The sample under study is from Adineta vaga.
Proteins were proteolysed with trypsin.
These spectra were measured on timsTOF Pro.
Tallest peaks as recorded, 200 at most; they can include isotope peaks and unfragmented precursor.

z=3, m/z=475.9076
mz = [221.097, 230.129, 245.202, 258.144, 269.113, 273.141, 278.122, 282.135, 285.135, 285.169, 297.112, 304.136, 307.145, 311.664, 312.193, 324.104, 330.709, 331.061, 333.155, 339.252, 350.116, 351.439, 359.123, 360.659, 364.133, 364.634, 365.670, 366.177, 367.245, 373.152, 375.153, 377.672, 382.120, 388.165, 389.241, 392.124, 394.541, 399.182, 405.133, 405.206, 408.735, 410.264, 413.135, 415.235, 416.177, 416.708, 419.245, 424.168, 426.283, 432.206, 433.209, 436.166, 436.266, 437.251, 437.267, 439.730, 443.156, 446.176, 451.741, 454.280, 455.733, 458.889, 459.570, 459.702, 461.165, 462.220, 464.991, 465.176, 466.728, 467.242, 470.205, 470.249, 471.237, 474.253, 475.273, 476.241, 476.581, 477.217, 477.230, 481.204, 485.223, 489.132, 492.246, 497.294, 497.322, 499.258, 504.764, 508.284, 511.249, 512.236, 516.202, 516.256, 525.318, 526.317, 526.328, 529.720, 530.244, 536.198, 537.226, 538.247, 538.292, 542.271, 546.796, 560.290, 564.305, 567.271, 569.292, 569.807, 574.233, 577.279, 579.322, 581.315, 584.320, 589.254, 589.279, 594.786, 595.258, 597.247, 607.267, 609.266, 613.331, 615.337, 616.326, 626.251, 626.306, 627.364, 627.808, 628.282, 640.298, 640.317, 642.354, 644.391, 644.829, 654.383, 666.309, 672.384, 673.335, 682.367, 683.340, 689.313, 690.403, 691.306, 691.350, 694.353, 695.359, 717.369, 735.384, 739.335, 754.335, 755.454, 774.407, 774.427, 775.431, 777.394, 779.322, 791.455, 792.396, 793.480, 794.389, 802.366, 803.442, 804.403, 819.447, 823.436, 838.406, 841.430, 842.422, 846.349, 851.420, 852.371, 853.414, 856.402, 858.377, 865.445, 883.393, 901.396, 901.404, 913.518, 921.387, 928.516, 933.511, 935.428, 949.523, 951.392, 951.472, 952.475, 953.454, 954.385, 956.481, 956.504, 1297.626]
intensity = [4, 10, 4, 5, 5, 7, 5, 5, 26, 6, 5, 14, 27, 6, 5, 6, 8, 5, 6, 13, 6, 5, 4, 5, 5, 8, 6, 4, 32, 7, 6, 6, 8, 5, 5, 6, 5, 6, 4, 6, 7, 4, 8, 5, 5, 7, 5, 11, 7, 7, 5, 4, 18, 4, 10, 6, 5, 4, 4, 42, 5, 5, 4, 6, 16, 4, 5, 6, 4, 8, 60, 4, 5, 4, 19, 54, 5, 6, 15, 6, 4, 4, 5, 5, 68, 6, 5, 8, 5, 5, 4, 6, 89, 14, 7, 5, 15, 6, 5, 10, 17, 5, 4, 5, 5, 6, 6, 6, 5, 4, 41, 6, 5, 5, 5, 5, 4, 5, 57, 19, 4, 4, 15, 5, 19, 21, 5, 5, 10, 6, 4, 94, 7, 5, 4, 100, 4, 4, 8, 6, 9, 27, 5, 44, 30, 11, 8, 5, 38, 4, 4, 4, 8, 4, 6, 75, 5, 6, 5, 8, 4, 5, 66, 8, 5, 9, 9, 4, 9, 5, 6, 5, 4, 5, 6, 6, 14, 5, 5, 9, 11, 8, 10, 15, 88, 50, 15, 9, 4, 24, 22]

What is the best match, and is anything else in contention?
RPLSAFFHYC(+57.02)K
P(correct): 99%

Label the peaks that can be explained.
304.136 [y4(2+)], 307.145 [y2], 339.252 [a3], 367.245 [b3], 377.672 [y5(2+)], 426.283 [a4], 432.206 [int(FFH)], 436.266 [b4-H2O], 437.251 [b4-NH3], 437.267 [b4-H2O iso1], 454.280 [b4], 461.165 [int(HYC(+57.02))], 470.205 [y3], 470.249 [b8-NH3(2+)], 497.322 [a5], 508.284 [b5-NH3], 525.318 [b5], 526.317 [b5 iso1], 530.244 [y8(2+)], 560.290 [b9(2+)], 589.254 [y4-H2O], 607.267 [y4], 626.306 [y10-H2O(2+)], 640.298 [b10(2+)], 644.391 [a6], 654.383 [b6-H2O], 672.384 [b6], 754.335 [y5], 791.455 [a7], 819.447 [b7], 901.404 [y6], 928.516 [a8], 956.504 [b8]

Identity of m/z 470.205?
It is y3 at m/z 470.205: the last 3 residues (YCK), charge 1+.

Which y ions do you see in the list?
y2, y3, y4, y5, y6 and y8.

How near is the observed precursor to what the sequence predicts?
The error is -0.9 ppm relative to the theoretical m/z of 475.9081.